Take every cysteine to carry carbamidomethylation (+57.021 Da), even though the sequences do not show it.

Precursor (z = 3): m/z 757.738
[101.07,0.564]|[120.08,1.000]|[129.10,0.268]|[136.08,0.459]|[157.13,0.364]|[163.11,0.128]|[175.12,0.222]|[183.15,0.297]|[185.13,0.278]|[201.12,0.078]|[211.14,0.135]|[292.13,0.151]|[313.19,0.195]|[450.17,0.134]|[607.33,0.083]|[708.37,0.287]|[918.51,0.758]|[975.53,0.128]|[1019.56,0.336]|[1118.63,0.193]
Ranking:
1) ALQMSLAYQFVTPLTSMTIR (90%)
Modified residues: none
Molecular formula: C102H167N25O29S2
Explained intensity: 89%
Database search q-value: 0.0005
Source protein: Inter-alpha-trypsin inhibitor heavy chain H1 (ITIH1, A0A9L0S1S1)
Species: Equus caballus
Order taken from the database: A1-L2, M4-F10, P13-L14, S16-I19
Annotation:
101.07 → imm Q
120.08 → imm F
136.08 → imm Y
157.13 → a2+
175.12 → y1+
183.15 → internal PL-CO
185.13 → b2+
201.12 → internal SL
211.14 → internal PL
292.13 → internal YQ
313.19 → b3+
607.33 → y5+
708.37 → y6+
918.51 → y8+
1019.56 → y9+
1118.63 → y10+

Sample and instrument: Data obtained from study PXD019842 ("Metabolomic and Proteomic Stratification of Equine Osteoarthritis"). The sample was obtained from Equus caballus. Sample details: material: synovial fluid; extract: native (no depletion). The protein sample was treated with trypsin for digestion. The peptides were measured on Q Exactive.